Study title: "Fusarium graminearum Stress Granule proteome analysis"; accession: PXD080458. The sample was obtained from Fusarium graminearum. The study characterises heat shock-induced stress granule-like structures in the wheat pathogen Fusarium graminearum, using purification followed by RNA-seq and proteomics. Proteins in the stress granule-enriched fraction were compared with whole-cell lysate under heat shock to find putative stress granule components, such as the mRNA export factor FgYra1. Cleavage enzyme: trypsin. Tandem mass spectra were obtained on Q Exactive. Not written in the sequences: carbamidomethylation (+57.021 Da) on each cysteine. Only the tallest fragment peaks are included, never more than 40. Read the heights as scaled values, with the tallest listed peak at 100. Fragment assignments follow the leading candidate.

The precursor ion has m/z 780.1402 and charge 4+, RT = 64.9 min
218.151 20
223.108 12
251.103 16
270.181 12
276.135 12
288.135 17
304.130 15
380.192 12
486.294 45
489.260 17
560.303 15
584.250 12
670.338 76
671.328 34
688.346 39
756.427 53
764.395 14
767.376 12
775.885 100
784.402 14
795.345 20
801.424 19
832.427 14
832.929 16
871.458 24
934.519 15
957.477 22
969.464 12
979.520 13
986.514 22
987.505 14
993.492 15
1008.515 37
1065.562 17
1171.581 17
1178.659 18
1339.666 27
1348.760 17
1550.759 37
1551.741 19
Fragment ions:
m/z 218.151: y2 +AK
m/z 560.303: y6
m/z 756.427: y8 +PV
m/z 871.458: y9 +D
m/z 1008.515: y10 +H
m/z 1171.581: y11 +Y
m/z 1339.666: y13 +PA
m/z 670.338: y13++
m/z 1550.759: y15 +PN
m/z 775.885: y15++
m/z 832.427: y16++ +I
m/z 957.477: y18++ +SY
m/z 688.346: b6
m/z 801.424: b7 +I
m/z 986.514: b9 +GQ
m/z 767.376: y15-NH3++
m/z 784.402: b7-NH3
m/z 223.108: int SY-CO
m/z 251.103: int SY
m/z 270.181: int VIG
m/z 276.135: int QF
m/z 380.192: int PNPA
m/z 584.250: int PAYHD
m/z 832.929: y16++ M+1
Best candidate: AQFQNVIGQFASYIPNPAYHDPVAAAEAK, probability 99%
Monoisotopic mass: 3116.5356 Da
Error: -1.2 ppm
Intensity explained: 68%
Cleavages seen: 13 of 28
Protein match: Peptidyl-tRNA hydrolase (FUG_LOCUS356005, A0A2H3FKL1)
Location: 28-56
Organism: Gibberella zeae
Precursor neutral mass: 3116.532 Da
Stretches of unproven order: A1-V6, G8-Q9, F10-A11, S12-Y13, P15-N16, P17-A18, P22-V23, A24-E27, A28-K29